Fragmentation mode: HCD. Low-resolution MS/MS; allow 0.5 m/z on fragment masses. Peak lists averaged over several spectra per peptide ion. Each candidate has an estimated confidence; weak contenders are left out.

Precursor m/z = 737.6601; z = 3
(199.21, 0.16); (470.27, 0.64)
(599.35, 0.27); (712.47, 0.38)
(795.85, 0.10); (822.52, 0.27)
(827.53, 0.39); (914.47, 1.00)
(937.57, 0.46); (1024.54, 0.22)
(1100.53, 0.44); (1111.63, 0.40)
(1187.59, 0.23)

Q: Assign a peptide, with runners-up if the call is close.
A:
- RDPDAPLGDSSWSDLEYC(+57.02)K | 0.99

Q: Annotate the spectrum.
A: 470.27 (y3) | 599.35 (y4) | 712.47 (y5) | 822.52 (b8) | 827.53 (y6) | 914.47 (y7) | 937.57 (b9) | 1024.54 (b10) | 1100.53 (y8) | 1111.63 (b11) | 1187.59 (y9)

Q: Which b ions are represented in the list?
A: b8, b9, b10 and b11.

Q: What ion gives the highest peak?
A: m/z 914.47 is assigned as y7, that is, the last 7 residues (SDLEYCK), charge 1+.